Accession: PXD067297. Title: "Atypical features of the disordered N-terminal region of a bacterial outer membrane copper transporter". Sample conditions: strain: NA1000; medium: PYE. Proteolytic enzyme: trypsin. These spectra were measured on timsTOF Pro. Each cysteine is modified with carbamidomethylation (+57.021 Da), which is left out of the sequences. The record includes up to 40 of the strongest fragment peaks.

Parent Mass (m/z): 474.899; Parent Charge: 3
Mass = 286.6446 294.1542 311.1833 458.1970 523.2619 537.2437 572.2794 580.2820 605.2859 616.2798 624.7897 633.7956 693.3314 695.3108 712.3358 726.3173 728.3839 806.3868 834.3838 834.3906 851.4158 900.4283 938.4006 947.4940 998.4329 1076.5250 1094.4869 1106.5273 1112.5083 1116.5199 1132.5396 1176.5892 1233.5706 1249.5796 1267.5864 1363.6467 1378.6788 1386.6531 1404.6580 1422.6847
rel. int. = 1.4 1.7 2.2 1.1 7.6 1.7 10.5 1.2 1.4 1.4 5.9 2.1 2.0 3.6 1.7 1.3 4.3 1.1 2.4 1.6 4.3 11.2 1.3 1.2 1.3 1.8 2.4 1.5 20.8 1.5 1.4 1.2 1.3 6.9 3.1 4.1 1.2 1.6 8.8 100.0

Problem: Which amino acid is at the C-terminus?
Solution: Arginine, written R.

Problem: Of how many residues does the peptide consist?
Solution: It has 13 residues.

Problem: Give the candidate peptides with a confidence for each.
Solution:
1. GPRPDGDRPQGDR, 99%

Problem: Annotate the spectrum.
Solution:
572.2794: y5
286.6446: y5++
728.3839: y6 +R
900.4283: y8 +GD
1112.5083: y10 +PD
311.1833: b3 +GPR
523.2619: b5 +PD
580.2820: b6 +G
695.3108: b7 +D
851.4158: b8 +R
1076.5250: b10 +PQ
624.7897: b12++ +GD
458.1970: y4-NH3
998.4329: y9-NH3
294.1542: b3-NH3
834.3838: b8-NH3
1116.5199: b11-NH3
616.2798: b12-NH3++
1422.6847: prec

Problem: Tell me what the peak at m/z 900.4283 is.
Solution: m/z 900.4283 is assigned as y8, that is, the last 8 residues (GDRPQGDR), charge 1+.

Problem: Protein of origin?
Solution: Translation initiation factor IF-2 (infB, Q9AC25), residues 260 to 272.

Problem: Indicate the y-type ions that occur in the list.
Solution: y5, y6, y8 and y10.

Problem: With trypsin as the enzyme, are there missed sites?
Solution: Count: 0.